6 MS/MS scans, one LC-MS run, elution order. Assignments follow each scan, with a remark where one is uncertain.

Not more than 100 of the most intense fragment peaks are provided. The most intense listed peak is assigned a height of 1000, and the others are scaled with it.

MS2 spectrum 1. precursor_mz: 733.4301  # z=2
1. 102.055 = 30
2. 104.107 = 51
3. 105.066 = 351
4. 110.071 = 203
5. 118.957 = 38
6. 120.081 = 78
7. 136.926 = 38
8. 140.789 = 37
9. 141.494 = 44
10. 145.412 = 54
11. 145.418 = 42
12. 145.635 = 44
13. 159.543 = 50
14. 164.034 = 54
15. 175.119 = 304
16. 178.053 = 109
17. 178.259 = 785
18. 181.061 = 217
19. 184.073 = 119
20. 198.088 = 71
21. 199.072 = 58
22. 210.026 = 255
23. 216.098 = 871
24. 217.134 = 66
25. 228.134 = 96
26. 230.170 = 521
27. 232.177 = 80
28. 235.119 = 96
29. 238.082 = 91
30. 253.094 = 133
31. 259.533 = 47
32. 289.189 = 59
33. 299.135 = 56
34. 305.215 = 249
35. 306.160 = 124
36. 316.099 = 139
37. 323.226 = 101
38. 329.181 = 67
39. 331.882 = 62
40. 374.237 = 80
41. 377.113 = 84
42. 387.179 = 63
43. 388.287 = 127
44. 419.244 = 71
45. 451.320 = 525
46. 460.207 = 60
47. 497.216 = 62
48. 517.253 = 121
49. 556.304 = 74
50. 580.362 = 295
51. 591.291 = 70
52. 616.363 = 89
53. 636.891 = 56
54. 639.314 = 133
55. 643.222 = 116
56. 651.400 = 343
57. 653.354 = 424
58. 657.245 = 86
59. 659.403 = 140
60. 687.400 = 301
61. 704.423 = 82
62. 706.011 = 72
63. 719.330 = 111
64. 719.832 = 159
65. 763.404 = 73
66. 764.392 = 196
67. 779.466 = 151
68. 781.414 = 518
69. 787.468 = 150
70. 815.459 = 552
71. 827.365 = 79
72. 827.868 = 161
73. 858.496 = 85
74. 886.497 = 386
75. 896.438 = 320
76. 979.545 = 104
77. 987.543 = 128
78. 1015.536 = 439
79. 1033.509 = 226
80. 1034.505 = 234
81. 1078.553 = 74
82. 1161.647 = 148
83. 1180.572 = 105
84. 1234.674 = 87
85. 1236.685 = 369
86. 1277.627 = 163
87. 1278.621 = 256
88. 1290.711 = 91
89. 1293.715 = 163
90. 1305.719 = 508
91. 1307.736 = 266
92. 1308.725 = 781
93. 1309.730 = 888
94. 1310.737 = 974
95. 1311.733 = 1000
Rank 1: [+304.2071]-S[-18.0106]LEAQAEK[+304.2071] (confidence 0.85)
Theoretical neutral mass: 1464.8433 Da
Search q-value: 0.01
Neutral mass: 1464.846 Da
Ions assigned:
  815.459 b5
  451.320 y1
  1015.536 b7
  886.497 b6
  651.400 y3
  687.400 b4
  580.362 y2
  305.215 cleaved tag
  779.466 y4
  787.468 a5
  659.403 a4
  987.543 a7
  979.545 y6
  616.363 b3
  858.496 a6
  374.237 b1
  102.055 Imm-E

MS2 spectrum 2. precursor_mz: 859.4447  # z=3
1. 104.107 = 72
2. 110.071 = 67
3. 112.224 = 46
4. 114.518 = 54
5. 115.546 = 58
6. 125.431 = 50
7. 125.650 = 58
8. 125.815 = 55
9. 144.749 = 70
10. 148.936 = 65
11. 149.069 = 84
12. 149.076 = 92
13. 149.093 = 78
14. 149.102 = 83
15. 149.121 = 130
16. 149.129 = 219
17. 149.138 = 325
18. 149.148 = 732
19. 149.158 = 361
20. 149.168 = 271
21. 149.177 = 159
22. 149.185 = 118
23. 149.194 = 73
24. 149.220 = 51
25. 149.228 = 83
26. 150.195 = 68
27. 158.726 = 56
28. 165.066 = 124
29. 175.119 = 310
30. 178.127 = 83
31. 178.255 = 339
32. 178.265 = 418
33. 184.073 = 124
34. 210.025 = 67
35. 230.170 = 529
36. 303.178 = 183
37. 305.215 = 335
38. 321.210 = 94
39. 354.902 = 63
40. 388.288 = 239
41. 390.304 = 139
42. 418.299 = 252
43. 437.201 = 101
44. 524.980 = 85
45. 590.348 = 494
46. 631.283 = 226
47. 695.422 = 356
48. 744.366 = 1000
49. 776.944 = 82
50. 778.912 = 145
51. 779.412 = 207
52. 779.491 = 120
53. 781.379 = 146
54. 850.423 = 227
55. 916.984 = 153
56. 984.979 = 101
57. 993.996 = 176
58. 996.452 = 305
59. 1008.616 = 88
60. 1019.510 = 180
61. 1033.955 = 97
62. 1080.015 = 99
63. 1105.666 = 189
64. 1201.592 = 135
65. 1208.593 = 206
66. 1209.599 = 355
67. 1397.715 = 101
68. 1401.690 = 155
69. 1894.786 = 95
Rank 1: [+304.2071]-IGDQWDK[+304.2071]QHDLGHMMR via the M+1 peak (confidence 0.60); alternatively [+304.2071]-IGDQWDK[+304.2071]Q[+0.9840]HDLGHMMR (confidence 0.25)
Either deamidation, or the instrument picked a heavier isotope.
Organism: Mus musculus
Neutral mass: 2575.312 Da (M+1 peak)
Ions assigned for the first candidate:
  744.366 y6
  590.348 b3
  305.215 cleaved tag
  175.119 y1
  996.452 y8
  418.299 b1
  631.283 y5
  779.412 y10(2+) M+1
  1019.510 b6
  778.912 y10(2+)
  390.304 a1
  437.201 y3
  984.979 y13-NH3(2+)
  110.071 Imm-H

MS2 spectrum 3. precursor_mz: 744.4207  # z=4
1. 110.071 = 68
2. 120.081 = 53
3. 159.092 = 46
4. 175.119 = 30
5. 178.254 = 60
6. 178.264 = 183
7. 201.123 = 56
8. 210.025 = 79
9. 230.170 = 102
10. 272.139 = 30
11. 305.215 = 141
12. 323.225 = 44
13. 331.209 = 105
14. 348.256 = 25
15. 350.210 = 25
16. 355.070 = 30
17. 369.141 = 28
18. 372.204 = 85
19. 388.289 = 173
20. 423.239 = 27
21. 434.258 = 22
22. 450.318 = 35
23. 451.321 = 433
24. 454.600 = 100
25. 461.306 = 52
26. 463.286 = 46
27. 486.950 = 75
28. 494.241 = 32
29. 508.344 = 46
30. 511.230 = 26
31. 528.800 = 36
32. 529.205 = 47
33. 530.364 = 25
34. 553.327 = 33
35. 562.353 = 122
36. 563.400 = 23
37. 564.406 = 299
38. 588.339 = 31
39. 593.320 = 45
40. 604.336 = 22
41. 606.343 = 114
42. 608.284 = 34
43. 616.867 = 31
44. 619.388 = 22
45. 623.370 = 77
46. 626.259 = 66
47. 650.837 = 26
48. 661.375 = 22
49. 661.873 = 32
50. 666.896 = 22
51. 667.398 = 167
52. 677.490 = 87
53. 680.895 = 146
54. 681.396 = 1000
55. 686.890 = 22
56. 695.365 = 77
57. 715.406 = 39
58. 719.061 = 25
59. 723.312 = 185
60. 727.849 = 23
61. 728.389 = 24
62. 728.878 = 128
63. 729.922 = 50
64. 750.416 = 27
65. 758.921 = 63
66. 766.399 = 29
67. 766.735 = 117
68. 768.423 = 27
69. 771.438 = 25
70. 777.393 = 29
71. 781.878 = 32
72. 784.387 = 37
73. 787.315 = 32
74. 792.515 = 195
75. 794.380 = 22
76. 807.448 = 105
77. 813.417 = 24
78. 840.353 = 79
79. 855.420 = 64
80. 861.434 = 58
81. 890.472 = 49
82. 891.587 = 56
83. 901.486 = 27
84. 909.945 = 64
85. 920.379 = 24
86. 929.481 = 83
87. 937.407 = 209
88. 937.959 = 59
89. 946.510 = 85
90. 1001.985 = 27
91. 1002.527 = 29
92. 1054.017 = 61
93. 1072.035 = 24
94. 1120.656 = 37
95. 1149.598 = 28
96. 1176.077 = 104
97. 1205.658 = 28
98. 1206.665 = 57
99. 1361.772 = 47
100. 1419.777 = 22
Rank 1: [+304.2071]-ETAHWK[+304.2071]PPPW[+15.9949]NDVDILK[+304.2071] (confidence 0.60); alternatively [+304.2071]-ETAHWK[+304.2071]PPP[+15.9949]WNDVDILK[+304.2071] (confidence 0.10)
Positional isomers that this scan does not fully resolve.
Neutral mass: 2973.654 Da
Ions assigned for the first candidate:
  681.396 b6(2+)
  451.321 y1
  564.406 y2
  792.515 y4
  723.312 internal-PPPW[+15.9949]ND
  305.215 cleaved tag
  766.735 b14(3+)
  606.343 b3
  807.448 y11(2+)
  454.600 b6(3+)
  677.490 y3
  372.204 b4(2+)
  929.481 b5
  695.365 b12(3+)
  486.950 b7(3+)
  110.071 Imm-H
  626.259 internal-PPW[+15.9949]ND
  758.921 y10(2+)
  891.587 y5
  729.922 b7(2+)
  529.205 internal-PW[+15.9949]ND
  159.092 Imm-W
  1120.656 y7
  608.284 internal-PPPW[+15.9949]N
  494.241 internal-PPPW[+15.9949]
  661.873 y8(2+)
  1149.598 b14(2+)
  901.486 a5
  511.230 internal-PPW[+15.9949]N
  530.364 internal-K[+304.2071]P
  728.389 b13(3+)
  1419.777 y9
  619.388 internal-WK[+304.2071]
  434.258 b1

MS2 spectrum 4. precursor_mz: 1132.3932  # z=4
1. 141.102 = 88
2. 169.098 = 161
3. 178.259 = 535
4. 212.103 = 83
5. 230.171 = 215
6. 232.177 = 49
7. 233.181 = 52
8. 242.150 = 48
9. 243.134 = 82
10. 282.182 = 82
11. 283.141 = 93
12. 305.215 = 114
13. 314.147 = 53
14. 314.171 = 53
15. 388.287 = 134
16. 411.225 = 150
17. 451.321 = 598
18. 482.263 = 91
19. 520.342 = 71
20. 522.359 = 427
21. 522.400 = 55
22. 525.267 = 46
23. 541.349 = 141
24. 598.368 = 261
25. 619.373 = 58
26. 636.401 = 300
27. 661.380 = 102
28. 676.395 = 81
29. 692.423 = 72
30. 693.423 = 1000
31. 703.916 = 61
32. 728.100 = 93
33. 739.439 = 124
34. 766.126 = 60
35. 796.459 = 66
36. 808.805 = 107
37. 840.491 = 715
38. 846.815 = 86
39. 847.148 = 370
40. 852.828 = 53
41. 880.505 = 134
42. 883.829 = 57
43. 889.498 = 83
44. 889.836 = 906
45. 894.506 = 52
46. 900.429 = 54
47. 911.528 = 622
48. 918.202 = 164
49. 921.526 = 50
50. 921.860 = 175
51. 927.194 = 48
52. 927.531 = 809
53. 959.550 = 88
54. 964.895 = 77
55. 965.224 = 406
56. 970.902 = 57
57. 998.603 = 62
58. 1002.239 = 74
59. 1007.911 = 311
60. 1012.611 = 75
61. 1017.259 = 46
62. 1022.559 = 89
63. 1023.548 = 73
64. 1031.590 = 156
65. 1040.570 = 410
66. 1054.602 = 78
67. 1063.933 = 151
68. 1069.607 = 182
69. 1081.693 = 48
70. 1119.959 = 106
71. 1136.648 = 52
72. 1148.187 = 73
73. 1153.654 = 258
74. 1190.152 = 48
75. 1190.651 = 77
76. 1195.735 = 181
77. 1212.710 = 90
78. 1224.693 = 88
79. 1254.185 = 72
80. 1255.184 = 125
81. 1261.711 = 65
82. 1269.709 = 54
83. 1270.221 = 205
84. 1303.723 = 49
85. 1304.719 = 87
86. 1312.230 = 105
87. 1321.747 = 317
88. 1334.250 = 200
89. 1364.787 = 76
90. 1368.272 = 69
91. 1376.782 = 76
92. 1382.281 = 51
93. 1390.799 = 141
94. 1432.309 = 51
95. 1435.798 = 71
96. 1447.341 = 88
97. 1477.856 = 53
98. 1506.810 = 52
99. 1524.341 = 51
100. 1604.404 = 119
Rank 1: [+304.2071]-K[+304.2071]EEATSGK[+304.2071]M[+15.9949]QGTLEDQIISANPLLEAFGNAK[+304.2071] via the M+3 peak (confidence 0.65); alternatively [+304.2071]-K[+304.2071]EEATSGK[+304.2071]M[+15.9949]QGTLEDQIISAN[+0.9840]PLLEAFGNAK[+304.2071] via the M+2 peak (confidence 0.05); alternatively [+304.2071]-K[+304.2071]EEATSGK[+304.2071]M[+15.9949]Q[+0.9840]GTLEDQIISANPLLEAFGNAK[+304.2071] via the M+2 peak (confidence 0.05); alternatively [+304.2071]-K[+304.2071]EEATSGK[+304.2071]M[+15.9949]QGTLEDQ[+0.9840]IISANPLLEAFGNAK[+304.2071] via the M+2 peak (confidence 0.05)
Either deamidation, or the instrument picked a heavier isotope.
Neutral mass: 4525.544 Da (M+3 peak)
Ions assigned for the first candidate:
  693.423 y4
  840.491 y5
  911.528 y6
  451.321 y1
  522.359 y2
  1040.570 y7
  636.401 y3
  1153.654 y8
  305.215 cleaved tag
  283.141 internal-ANP
  1022.559 y7-H2O
  676.395 y4-NH3
  1023.548 y7-NH3
  1435.798 b18-H2O(2+)
  619.373 y3-NH3
  314.171 internal-LEA
  894.506 y6-NH3

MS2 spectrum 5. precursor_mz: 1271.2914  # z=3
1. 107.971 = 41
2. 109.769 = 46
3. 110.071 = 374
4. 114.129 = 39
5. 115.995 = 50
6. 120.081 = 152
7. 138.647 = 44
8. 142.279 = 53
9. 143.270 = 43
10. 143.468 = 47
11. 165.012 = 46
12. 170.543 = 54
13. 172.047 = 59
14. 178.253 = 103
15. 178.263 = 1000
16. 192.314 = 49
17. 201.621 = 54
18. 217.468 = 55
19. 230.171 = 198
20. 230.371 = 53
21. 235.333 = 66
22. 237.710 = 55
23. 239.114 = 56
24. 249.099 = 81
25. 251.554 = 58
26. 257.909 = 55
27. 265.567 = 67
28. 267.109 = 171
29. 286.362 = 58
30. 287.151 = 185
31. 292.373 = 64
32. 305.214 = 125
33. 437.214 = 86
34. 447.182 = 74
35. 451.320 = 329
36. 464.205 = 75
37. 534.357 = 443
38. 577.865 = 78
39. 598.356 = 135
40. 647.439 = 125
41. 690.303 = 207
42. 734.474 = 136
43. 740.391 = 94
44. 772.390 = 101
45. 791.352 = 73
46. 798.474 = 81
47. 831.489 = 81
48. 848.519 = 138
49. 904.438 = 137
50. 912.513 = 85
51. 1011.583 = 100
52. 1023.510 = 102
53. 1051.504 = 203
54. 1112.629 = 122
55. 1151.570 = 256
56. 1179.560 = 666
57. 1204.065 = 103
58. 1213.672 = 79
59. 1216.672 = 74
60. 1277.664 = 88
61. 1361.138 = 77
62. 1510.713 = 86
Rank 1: FRC[+57.0215]PETLFQPSFIGMESAGIHETTYNSIM[+15.9949]K[+304.2071] (confidence 0.90)
Theoretical neutral mass: 3810.8380 Da
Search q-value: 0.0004
Neutral mass: 3810.852 Da
Ions assigned:
  1179.560 b9
  534.357 y2-CH4SO
  110.071 Imm-H
  451.320 y1
  1151.570 y18(2+)
  690.303 b5
  1051.504 b8
  287.151 b2-NH3
  267.109 internal-HE
  120.081 Imm-F
  848.519 y5-CH4SO
  904.438 b7
  734.474 y4-CH4SO
  598.356 y2
  647.439 y3-CH4SO
  305.214 cleaved tag
  1112.629 y7-CH4SO
  1023.510 a8
  772.390 y10(2+)
  1011.583 y6-CH4SO
  740.391 y10-CH4SO(2+)
  1277.664 y8
  437.214 internal-GIHE
  1510.713 b12
  912.513 y5
  798.474 y4
  249.099 internal-HE-H2O
  1213.672 y8-CH4SO
  464.205 b3
  447.182 b3-NH3
  791.352 b6
  239.114 internal-HE-CO

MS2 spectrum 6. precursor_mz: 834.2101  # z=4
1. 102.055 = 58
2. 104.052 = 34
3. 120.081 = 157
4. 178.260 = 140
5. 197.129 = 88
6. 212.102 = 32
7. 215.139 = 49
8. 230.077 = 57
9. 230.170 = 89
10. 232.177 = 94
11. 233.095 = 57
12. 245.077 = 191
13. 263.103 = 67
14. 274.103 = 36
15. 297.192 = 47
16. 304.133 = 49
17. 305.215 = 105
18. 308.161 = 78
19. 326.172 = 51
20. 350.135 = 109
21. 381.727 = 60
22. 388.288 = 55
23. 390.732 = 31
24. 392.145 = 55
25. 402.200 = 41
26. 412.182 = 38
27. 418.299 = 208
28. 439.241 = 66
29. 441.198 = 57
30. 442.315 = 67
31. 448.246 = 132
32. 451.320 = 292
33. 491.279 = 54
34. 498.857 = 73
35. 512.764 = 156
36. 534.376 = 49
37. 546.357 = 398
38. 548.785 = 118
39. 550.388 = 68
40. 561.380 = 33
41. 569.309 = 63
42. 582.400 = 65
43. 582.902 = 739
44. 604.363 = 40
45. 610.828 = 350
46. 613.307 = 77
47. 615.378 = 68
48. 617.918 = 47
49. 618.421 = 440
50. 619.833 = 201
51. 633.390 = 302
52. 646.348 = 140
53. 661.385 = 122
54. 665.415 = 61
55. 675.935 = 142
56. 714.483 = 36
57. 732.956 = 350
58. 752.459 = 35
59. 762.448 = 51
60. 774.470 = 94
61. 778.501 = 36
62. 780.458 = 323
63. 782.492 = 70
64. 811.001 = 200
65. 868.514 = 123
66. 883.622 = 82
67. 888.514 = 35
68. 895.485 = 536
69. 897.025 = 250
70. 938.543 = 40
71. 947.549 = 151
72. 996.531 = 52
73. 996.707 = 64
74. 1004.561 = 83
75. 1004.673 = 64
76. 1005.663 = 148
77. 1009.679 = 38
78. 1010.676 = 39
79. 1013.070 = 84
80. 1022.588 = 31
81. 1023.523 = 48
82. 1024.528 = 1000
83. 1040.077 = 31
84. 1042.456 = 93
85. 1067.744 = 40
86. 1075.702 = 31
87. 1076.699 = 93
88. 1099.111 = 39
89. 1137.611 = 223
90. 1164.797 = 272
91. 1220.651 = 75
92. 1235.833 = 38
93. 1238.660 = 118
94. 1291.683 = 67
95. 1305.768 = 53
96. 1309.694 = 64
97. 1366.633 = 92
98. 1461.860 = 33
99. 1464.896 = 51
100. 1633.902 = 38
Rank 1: [+304.2071]-LQSFDEITAMTGDGVNDAPALK[+304.2071]K[+304.2071] (confidence 0.99)
Theoretical neutral mass: 3332.8108 Da
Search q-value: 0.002
Organism: Mus musculus
Neutral mass: 3332.811 Da
Cleavage: one end was not made by the enzyme
Ions assigned:
  1024.528 b6
  582.902 y5(2+)
  895.485 b5
  618.421 y6(2+)
  546.357 b2
  732.956 y8(2+)
  780.458 b4
  633.390 b3
  451.320 y1
  1164.797 y5
  897.025 y12(2+)
  1137.611 b7
  418.299 b1
  811.001 y10(2+)
  245.077 internal-DE
  120.081 Imm-F
  947.549 y13(2+)
  675.935 y7(2+)
  868.514 y11(2+)
  1238.660 b8
  350.135 internal-SFD
  305.215 cleaved tag
  197.129 internal-IT-H2O
  1013.070 y14(2+)
  1004.561 y14-NH3(2+)
  883.622 y2
  1220.651 b8-H2O
  498.857 y3(2+)
  782.492 y9(2+)
  615.378 b3-H2O
  263.103 internal-FD
  1291.683 b9-H2O
  442.315 y2(2+)
  1309.694 b9
  996.707 y3
  102.055 Imm-E
  230.077 internal-ND
  233.095 internal-MT
  392.145 internal-FDE
  996.531 a6
  762.448 b4-H2O
  1464.896 y8
  304.133 internal-TAM
  534.376 y4(2+)
  215.139 internal-IT
  1067.744 y4
  938.543 y13-H2O(2+)
  1099.111 y16(2+)
  1235.833 y6
  714.483 internal-PALK[+304.2071]
  274.103 internal-TGD
  752.459 a4
  888.514 y12-NH3(2+)
  104.052 Imm-M
  1040.077 y15-NH3(2+)

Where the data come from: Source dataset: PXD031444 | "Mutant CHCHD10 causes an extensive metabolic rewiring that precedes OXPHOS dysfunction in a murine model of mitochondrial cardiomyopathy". Taxonomy: Mus musculus. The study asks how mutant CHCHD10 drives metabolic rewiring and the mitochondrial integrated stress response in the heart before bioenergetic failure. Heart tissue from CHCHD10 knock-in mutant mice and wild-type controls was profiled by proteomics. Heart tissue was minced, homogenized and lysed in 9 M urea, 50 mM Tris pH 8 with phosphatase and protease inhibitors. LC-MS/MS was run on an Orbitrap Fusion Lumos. Recorded for this sample: material: heart. The digest was prepared with trypsin. For these measurements the instrument was Orbitrap Fusion Lumos and fragmentation was done by HCD.